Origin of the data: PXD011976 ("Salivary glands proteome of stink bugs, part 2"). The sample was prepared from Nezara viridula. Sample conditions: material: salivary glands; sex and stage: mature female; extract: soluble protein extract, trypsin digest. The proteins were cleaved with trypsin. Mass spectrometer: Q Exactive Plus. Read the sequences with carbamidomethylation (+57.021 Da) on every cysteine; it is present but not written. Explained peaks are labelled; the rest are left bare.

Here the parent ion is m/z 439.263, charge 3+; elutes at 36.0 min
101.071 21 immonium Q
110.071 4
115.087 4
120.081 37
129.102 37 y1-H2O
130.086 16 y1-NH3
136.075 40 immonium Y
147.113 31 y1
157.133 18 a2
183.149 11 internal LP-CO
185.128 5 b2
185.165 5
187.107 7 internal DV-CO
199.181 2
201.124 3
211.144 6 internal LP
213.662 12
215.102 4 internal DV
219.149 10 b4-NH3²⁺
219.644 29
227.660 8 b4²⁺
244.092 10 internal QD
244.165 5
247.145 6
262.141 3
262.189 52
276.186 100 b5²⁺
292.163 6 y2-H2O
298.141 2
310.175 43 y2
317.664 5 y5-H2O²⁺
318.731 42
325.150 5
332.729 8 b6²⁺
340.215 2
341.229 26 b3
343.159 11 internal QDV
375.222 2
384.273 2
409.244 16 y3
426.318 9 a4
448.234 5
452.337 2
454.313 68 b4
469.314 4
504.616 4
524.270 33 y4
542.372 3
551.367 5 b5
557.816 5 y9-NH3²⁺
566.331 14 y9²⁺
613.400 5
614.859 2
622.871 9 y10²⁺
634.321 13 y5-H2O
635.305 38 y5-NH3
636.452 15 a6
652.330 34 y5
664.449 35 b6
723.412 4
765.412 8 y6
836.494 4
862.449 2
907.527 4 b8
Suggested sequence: ALRLPLQDVYK
Reliability: firm
Elemental formula: C61H102N16O16
Monoisotopic mass: 1314.7660 Da
Matched intensity: 74%
Bonds covered: 10 of 10
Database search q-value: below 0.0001
Source protein: Elongation factor 1-alpha (NEZAVI_LOCUS14427, A0A9P0HRN9)
Protein positions: 245-255